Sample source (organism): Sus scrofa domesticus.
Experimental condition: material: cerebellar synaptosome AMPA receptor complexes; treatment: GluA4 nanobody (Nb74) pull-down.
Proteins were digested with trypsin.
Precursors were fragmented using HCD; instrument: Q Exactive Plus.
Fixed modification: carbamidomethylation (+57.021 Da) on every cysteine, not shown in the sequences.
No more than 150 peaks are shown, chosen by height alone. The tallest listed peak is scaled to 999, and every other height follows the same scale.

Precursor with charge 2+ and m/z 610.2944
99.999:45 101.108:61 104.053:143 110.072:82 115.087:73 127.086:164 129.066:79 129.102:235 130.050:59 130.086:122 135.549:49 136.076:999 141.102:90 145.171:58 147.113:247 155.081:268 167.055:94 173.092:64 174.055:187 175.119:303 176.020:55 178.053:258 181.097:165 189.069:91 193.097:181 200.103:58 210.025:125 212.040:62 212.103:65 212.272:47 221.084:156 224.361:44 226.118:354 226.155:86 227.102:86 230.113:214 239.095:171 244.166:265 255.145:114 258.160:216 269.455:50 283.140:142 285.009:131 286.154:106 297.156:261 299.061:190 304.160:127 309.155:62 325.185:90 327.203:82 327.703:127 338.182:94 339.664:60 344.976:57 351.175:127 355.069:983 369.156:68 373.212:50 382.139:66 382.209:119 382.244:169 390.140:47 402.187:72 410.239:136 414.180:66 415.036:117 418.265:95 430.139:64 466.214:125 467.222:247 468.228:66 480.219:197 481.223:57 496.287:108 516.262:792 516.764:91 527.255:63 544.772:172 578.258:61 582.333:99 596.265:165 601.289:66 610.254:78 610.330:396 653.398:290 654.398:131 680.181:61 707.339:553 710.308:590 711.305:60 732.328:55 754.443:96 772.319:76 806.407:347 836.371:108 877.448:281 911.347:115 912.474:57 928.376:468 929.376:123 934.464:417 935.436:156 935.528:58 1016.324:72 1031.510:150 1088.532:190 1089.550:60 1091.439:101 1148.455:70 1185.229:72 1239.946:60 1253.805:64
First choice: MGPGAVCESAIK, 99%
Modified residues: only the fixed ones | Theoretical neutral mass: 1218.5737 Da | Bond coverage: 8 of 11 | Neutral mass: 1218.574 Da | Order taken from the database: C7-E8, S9-I11
Explained peaks:
y1 +K 147.113
y4 +SAI 418.265
y6 +CE 707.339
y7 +V 806.407
y8 +A 877.448
y9 +G 934.464
y10 +P 1031.510
y10++ 516.262
y11 +G 1088.532
y11++ 544.772
b2 +MG 189.069
b5 +PGA 414.180
y1-H2O 129.102
y1-NH3 130.086
p-H2O++ 601.289
int(GPG) 212.103
int(PGA) 226.118
int(GPGA) 283.140
int(PGAV) 325.185
immonium K 101.108
immonium M 104.053
y10++ iso1 516.764